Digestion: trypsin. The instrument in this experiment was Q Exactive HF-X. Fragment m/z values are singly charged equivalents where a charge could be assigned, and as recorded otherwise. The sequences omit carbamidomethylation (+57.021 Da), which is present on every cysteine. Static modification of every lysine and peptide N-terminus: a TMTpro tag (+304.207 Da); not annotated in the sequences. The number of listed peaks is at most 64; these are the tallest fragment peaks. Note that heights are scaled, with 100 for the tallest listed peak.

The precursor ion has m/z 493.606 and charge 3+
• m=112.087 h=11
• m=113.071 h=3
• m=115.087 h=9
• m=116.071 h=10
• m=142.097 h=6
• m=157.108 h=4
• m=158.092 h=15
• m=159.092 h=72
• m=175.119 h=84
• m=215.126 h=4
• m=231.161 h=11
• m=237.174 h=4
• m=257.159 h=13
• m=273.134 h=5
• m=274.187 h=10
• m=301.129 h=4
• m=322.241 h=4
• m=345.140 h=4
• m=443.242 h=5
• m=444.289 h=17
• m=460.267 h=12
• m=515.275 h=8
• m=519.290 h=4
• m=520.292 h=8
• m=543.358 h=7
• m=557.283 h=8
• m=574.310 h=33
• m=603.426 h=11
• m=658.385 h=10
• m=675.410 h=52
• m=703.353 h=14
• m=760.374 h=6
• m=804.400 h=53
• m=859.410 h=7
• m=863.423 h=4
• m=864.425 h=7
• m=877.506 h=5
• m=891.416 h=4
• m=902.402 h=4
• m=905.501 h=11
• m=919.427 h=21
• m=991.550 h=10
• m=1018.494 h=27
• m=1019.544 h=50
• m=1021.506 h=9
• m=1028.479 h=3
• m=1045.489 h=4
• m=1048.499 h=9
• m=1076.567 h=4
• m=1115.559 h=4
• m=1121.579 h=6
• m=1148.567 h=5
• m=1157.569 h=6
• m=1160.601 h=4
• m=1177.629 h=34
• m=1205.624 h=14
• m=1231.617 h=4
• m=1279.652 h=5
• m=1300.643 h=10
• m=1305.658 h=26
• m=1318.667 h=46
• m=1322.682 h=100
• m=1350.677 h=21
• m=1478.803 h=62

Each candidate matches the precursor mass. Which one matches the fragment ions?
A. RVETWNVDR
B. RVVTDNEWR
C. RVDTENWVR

Final answer: C, RVDTENWVR.

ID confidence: confident
Labelled peaks: y1 +R = 175.119, y2 +V = 274.187, y3 +W = 460.267, y4 +N = 574.310, y5 +E = 703.353, y6 +T = 804.400, y7 +D = 919.427, y8 +V = 1018.494, b1++ +R = 231.161, b3 +VD = 675.410, b5 +TE = 905.501, b6 +N = 1019.544, b7 +W = 1205.624, y1-H2O = 157.108, y1-NH3 = 158.092, y2-NH3 = 257.159, y3-NH3 = 443.242, y4-NH3 = 557.283, y7-NH3 = 902.402, b2-NH3 = 543.358, b3-NH3 = 658.385, a5 = 877.506, a6 = 991.550, a7 = 1177.629, prec = 1478.803, internal-NW-CO = 273.134, internal-NW = 301.129, internal-TEN = 345.140, Imm-R-NH3 = 112.087, Imm-W = 159.092